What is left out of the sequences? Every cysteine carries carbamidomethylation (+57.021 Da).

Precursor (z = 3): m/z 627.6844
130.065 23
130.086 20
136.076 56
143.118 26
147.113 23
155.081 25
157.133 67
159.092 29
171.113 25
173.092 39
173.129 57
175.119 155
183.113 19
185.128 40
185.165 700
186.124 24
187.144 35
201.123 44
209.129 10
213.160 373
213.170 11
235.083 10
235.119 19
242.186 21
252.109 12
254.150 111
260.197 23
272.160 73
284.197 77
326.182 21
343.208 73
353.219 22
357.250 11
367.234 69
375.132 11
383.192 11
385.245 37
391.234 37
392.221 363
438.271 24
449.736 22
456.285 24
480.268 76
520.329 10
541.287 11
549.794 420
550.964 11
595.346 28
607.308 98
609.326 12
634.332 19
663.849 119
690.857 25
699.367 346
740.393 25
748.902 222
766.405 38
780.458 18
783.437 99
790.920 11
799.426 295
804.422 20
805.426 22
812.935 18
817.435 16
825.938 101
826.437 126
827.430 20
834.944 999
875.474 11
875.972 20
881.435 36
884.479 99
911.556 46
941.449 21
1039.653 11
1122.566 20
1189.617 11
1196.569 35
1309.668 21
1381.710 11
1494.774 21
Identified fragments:
mz,ion
143.118,int. VA-28
155.081,int. AT-18
157.133,int. AL-28
171.113,int. VA
173.092,int. AT
173.129,int. TV-28
175.119,y1
183.113,int. TV-18
185.128,int. AL
185.165,a2
201.123,int. TV
213.160,b2
235.119,int. HP
254.150,int. VAT-18
272.160,int. VAT
284.197,b3
326.182,y3-17
343.208,y3
357.250,a4
367.234,b4-18
385.245,b4
392.221,y6(2+)
449.736,y7(2+)
480.268,y4
549.794,y9(2+)
607.308,y10(2+)
663.849,y11(2+)
690.857,y12-17(2+)
699.367,y12(2+)
740.393,y13-17(2+)
748.902,y13(2+)
766.405,y6-17
783.437,y6
790.920,y14-17(2+)
799.426,y14(2+)
825.938,y15-18(2+)
826.437,y15-17(2+)
834.944,y15(2+)
875.474,y16-18(2+)
875.972,y16-17(2+)
881.435,y7-17
884.479,y16(2+)
1309.668,y11-17
Top hit: IVATVALDSLDFRHPAR
Est. probability: 99%
Chemical formula: C84H137N25O24 | Calculated monoisotopic mass: 1880.0268 Da | Matched intensity: 87% | Bond coverage: 13 of 16 | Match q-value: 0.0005

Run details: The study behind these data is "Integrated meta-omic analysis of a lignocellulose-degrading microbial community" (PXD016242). The sample: organism: SEM1b microbial consortium (Ruminiclostridium thermocellum, Coprothermobacter proteolyticus, Methanothermobacter thermautotrophicus and others); material: cells from culture; medium: spruce cellulose medium; time: 13 h. The proteins were cleaved with trypsin. Instrument: Q Exactive (fragmentation by HCD).